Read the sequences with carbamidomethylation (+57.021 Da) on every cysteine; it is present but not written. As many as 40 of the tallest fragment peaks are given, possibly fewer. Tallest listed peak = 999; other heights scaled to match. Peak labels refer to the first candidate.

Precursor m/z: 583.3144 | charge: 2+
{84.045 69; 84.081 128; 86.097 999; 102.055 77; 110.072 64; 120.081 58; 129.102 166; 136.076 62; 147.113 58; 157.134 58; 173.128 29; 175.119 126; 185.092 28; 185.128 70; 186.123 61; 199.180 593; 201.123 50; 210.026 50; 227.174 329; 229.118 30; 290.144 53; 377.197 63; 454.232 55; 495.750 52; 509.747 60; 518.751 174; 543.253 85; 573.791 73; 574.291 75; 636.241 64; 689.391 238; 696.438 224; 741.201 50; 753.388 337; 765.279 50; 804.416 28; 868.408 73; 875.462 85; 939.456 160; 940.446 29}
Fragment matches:
ion	m/z
y4	543.25
y6	753.39
y6++	377.20
y7	868.41
y8	939.46
b2	227.17
y6-CH4SO	689.39
y7-CH4SO	804.42
a2	199.18
int LA-CO	157.13
int LA	185.13
int LD-CO	201.12
int LD	229.12
imm. Q-NH3	84.05
imm. L/I	86.10
First choice: ILADPLDQM[Oxidation]K[Label:13C(6)] (about even)

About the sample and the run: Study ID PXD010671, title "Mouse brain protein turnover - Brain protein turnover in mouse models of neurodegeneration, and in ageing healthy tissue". The sample was taken from Mus musculus. Experimental condition: medium: heavy lysine (13C6-lysine) diet. The peptides come from proteins digested with trypsin. Instrument: Q Exactive, HCD.